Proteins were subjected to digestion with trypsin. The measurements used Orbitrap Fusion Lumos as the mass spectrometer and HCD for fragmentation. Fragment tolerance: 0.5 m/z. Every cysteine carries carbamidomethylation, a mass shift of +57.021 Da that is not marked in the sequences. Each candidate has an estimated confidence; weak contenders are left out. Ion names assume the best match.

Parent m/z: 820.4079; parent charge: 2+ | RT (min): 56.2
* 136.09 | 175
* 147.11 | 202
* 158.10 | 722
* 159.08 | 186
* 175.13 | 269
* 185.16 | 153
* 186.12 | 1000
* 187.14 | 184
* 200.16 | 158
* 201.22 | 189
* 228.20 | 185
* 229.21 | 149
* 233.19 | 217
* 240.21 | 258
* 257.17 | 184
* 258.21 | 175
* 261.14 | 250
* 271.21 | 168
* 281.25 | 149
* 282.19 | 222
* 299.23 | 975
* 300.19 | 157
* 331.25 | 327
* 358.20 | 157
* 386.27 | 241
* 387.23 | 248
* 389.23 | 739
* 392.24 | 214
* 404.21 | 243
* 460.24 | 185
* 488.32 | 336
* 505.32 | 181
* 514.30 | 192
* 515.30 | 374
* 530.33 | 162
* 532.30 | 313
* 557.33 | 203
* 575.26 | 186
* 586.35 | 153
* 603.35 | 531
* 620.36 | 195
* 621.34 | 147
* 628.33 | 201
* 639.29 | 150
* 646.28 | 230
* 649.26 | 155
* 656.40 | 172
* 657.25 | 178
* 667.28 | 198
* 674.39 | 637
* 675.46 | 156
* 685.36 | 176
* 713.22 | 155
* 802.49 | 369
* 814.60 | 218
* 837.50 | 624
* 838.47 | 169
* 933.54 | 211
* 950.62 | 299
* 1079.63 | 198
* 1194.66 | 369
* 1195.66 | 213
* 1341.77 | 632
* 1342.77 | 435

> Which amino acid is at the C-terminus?
Lysine (K).

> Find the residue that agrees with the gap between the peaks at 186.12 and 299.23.
gap=113.11; residue=leucine or isoleucine (L/I); residue mass=113.08

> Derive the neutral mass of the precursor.
Using (m/z − 1.00728) × 2, the mass is 1638.801 Da.

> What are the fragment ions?
147.11 y1 +K, 404.21 y3 +QE, 532.30 y4 +Q, 603.35 y5 +A, 674.39 y6 +A, 837.50 y7 +Y, 950.62 y8 +L, 1079.63 y9 +E, 1194.66 y10 +D, 1341.77 y11 +F, 186.12 b2 +NA, 299.23 b3 +I, 386.27 y3-H2O, 387.23 y3-NH3, 514.30 y4-H2O, 515.30 y4-NH3, 586.35 y5-NH3, 656.40 y6-H2O, 933.54 y8-NH3, 281.25 b3-H2O, 282.19 b3-NH3, 158.10 a2, 271.21 a3, 136.09 Y immonium, 675.46 y6 isotope, 838.47 y7 isotope, 1195.66 y10 isotope, 1342.77 y11 isotope

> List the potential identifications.
NAIFDELYAAQQEK
Confidence in the match: firm

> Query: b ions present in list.
b2 and b3.

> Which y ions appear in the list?
y1, y3, y4, y5, y6, y7, y8, y9, y10 and y11.

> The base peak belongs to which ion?
For m/z 186.12, the assignment is b2: the first 2 residues (NA), charge 1+.